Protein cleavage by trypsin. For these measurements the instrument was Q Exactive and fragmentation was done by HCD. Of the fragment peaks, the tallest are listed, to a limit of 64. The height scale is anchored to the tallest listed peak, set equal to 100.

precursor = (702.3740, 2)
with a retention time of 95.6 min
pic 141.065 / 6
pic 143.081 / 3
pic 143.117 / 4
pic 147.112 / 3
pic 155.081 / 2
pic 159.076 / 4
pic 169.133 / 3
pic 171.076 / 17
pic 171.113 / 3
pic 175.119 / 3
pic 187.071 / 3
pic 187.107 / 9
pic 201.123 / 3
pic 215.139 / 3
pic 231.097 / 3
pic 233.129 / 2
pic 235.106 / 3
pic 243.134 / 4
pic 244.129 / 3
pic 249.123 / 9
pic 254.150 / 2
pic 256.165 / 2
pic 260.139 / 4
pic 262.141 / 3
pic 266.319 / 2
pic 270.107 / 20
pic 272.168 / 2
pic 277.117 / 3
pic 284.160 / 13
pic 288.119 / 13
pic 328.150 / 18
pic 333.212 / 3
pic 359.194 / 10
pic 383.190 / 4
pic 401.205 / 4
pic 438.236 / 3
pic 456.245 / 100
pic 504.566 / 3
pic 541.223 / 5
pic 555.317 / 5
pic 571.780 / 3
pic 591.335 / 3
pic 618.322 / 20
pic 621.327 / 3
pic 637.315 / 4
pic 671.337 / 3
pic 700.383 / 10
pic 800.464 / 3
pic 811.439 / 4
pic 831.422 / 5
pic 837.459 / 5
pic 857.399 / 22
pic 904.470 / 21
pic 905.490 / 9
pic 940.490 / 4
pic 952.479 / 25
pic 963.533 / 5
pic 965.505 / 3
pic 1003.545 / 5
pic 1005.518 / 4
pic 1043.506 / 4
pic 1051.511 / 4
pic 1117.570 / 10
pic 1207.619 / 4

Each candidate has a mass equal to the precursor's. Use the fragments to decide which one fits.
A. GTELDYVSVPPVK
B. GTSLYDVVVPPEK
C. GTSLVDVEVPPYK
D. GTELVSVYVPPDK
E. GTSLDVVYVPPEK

D. b and y ions matched: 5 for A, 3 for B, 3 for C, 10 for D and 3 for E.

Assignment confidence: confident
Matched peaks:
y4: 456.245
y8: 904.470
b3-H2O: 270.107
b3: 288.119
y3: 359.194
int(VS): 187.107
b2-H2O: 141.065
y9: 1003.545
y5: 555.317
b8-H2O: 831.422
b4-H2O: 383.190
b4: 401.205
int(EL): 243.134
b2: 159.076
y4-H2O: 438.236
int(TE): 231.097
y2: 262.141
y1: 147.112
y2-H2O: 244.129
int(EL-CO): 215.139